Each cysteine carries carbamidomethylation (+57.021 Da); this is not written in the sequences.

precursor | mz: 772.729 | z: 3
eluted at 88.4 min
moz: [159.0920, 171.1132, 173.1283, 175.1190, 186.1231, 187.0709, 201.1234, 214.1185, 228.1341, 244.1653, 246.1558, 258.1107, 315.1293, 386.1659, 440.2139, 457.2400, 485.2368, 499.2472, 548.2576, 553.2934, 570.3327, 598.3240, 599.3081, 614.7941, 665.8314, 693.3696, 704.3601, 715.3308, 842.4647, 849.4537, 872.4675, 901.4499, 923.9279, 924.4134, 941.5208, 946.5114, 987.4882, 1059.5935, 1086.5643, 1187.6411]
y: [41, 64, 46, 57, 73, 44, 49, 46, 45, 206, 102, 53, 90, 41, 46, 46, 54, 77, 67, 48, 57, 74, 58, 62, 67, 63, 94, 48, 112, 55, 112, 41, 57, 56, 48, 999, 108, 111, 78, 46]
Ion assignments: 244.1653 is y2 +PK, 842.4647 is y8, 941.5208 is y9 +V, 187.0709 is b2 +DA, 715.3308 is b7, 614.7941 is b13(2+), 923.9279 is b19(2+)
ID: DAKAEEAKAAGADFVGAEDLIPK
Match probability: 0.90
Modifications: none
Calculated mass: 2315.1645 Da
Matched intensity: 16%
Backbone bonds with an ion: 7 of 22
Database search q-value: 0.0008
Stretches of unproven order: D1-A2, K3-A7, K8-D13, G16-D19, P22-K23

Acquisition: For digestion, trypsin was used.